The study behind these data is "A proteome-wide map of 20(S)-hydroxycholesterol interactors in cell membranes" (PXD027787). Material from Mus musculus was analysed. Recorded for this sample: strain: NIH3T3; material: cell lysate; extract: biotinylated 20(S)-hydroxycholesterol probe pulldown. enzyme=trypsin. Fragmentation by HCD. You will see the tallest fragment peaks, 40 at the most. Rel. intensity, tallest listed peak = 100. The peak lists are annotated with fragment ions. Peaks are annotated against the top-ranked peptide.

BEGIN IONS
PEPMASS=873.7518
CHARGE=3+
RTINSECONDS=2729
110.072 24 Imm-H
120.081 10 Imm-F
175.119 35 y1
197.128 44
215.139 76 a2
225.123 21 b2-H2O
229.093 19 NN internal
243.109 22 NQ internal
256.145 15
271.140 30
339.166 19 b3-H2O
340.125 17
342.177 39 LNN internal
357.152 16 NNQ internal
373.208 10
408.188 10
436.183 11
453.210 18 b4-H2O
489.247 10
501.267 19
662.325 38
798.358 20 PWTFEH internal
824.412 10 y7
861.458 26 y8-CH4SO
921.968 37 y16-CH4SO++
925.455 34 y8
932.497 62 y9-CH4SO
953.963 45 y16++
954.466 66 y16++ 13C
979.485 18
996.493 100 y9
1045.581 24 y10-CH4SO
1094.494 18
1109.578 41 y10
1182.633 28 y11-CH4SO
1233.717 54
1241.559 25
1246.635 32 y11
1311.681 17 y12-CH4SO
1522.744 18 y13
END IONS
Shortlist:
1. ELNNQNPWTFEHIATANM[Oxidation]FGIR | probable
Modified residues: oxidation on M18; Formula: C116H171N33O35S; Theoretical neutral mass: 2618.2336 Da; Precursor error: -0.0 ppm; Bond coverage: 8 of 21; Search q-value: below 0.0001; From protein: Large ribosomal subunit protein uL16m (Mrpl16, Q99N93); Residues: 206-227; Taxon: Mus musculus; Neutral mass: 2618.234 Da